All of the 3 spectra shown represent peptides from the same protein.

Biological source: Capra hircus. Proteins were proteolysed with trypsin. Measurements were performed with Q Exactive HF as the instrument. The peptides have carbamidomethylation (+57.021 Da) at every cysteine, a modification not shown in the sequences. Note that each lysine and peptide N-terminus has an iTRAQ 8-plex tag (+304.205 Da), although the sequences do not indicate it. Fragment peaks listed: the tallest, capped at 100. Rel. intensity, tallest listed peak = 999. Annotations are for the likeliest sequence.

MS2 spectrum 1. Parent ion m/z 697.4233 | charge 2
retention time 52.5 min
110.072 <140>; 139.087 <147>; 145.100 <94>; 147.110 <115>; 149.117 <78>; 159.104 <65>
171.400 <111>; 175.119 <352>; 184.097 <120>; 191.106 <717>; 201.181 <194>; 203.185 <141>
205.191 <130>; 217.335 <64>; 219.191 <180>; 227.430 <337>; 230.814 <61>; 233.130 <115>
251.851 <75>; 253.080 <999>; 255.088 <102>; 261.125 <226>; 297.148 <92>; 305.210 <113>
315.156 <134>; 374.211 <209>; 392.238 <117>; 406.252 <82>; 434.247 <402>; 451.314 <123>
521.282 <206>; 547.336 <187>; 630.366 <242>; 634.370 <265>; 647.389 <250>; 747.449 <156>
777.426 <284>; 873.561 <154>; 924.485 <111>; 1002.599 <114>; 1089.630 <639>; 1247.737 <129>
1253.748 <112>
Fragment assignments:
y1 175.119
b1 392.238
b2 521.282
y5-NH3 630.366
b3 634.370
y5 647.389
b4 747.449
y7 873.561
y8 1002.599
Peptide: SELIPYLVR [0.98]

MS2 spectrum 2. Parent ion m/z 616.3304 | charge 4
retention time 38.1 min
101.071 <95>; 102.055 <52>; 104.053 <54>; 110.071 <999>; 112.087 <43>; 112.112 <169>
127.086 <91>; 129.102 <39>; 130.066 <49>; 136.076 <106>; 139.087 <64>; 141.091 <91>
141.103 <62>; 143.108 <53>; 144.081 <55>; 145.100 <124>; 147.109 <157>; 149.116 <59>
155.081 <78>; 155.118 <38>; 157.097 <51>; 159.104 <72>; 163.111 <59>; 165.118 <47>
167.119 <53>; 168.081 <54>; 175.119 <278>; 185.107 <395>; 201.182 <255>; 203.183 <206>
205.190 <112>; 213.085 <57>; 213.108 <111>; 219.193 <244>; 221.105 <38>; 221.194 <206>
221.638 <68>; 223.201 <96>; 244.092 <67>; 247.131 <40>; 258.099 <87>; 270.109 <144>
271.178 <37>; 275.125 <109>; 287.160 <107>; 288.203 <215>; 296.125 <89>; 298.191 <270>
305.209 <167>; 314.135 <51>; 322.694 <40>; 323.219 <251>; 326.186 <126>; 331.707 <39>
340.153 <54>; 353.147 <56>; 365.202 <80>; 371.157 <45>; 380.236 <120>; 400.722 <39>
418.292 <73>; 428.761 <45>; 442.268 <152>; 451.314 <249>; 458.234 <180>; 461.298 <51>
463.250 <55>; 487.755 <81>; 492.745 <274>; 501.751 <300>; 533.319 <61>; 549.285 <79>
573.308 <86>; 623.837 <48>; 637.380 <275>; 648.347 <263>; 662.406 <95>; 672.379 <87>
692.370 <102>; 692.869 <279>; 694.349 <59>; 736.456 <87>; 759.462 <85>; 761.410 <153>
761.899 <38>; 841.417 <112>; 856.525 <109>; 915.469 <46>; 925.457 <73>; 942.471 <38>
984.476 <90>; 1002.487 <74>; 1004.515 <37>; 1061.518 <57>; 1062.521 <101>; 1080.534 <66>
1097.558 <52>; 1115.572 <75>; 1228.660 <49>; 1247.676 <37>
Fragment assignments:
imm Q 101.071
imm E 102.055
imm M 104.053
imm H 110.071
b1++ 221.638
int. GAD 244.092
int. GPD 270.109
b2++ 287.160
int. PDT-H2O 296.125
intact tag 305.209
int. PDT 314.135
b4++ 365.202
int. GPDT 371.157
b5++ 400.722
b1 442.268
y1 451.314
b6++ 458.234
b7-H2O++ 492.745
b7++ 501.751
b8-H2O++ 549.285
b2 573.308
y3 637.380
b3 672.379
y4 736.456
b6 915.469
b7-H2O 984.476
b7 1002.487
b8-H2O 1097.558
b8 1115.572
b9 1228.660
Peptide: HMVGADSLIGPDTQVGEK [0.99]

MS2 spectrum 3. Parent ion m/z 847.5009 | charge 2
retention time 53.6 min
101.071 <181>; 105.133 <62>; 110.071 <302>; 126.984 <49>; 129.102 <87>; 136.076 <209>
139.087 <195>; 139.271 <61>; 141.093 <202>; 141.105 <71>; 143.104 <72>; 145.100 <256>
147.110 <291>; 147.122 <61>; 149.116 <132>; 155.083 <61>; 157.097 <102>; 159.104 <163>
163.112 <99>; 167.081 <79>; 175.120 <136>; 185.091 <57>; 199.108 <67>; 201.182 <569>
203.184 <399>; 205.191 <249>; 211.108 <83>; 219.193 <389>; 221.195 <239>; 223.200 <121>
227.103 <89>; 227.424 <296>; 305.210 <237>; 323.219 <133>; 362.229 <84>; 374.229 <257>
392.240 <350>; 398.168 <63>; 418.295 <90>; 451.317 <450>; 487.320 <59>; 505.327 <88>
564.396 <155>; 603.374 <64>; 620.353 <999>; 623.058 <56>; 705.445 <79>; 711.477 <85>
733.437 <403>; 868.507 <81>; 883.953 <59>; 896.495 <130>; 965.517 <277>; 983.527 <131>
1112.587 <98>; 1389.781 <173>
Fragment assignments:
imm Y 136.076
intact tag 305.210
b1 392.240
int. YSF 398.168
y1 451.317
b2-H2O 487.320
b2 505.327
y2 564.396
b3 620.353
a4 705.445
y3 711.477
b4 733.437
a5 868.507
b5 896.495
b6-H2O 965.517
b6 983.527
b7-H2O 1112.587
Peptide: SLDIYSFIK [0.99]

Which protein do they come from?
Translation initiation factor eIF2B subunit gamma (EIF2B3, A0A452ESI9).

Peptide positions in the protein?
SELIPYLVR (227-235), SLDIYSFIK (261-269), HMVGADSLIGPDTQVGEK (351-368).

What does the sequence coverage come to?
covered=36; length=461 residues; coverage=8%